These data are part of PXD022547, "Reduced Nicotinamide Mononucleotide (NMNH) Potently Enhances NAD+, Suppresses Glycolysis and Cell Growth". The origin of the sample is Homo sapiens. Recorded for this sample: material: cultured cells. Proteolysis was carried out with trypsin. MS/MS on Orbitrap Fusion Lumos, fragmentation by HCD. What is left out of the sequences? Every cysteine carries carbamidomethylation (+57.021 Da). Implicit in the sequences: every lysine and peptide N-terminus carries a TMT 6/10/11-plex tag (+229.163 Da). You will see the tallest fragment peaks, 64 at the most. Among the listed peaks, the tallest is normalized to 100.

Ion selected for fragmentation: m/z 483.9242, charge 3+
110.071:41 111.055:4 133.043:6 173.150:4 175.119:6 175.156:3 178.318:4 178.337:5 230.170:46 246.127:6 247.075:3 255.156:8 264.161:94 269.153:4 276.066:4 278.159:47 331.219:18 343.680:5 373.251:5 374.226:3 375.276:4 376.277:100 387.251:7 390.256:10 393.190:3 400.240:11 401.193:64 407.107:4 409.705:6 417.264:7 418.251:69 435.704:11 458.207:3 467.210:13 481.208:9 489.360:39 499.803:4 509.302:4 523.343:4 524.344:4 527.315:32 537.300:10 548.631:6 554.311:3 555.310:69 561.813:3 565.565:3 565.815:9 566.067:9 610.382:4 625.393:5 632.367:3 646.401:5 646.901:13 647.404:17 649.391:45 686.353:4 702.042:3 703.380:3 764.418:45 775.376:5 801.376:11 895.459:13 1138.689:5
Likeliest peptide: TSHMDCIK
Estimated confidence: 0.99
Mods: only the fixed ones
Molecular formula: C55[13C]8H106N14[15N]2O18S2
Calculated monoisotopic mass: 1448.7522 Da
Precursor error: -1.0 ppm
Cleavages seen: 7 of 7
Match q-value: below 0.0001
Protein's organism: Bos taurus
Measured neutral mass: 1448.751 Da
Interpreted peaks:
ion	m/z
Imm-H	110.071
Imm-C(cam)	133.043
cleaved tag	230.170
internal-MD	247.075
b(3)-18(2+)	269.153
internal-DC	276.066
b(3)(2+)	278.159
b(1)	331.219
b(4)(2+)	343.680
y(1)	376.277
a(2)	390.256
b(2)-18	400.240
b(5)(2+)	401.193
internal-MDC	407.107
b(2)	418.251
b(6)(2+)	481.208
y(2)	489.360
a(3)	527.315
b(3)-18	537.300
b(3)	555.310
y(3)-17	632.367
y(3)	649.391
b(4)	686.353
y(4)	764.418
b(5)	801.376
y(5)	895.459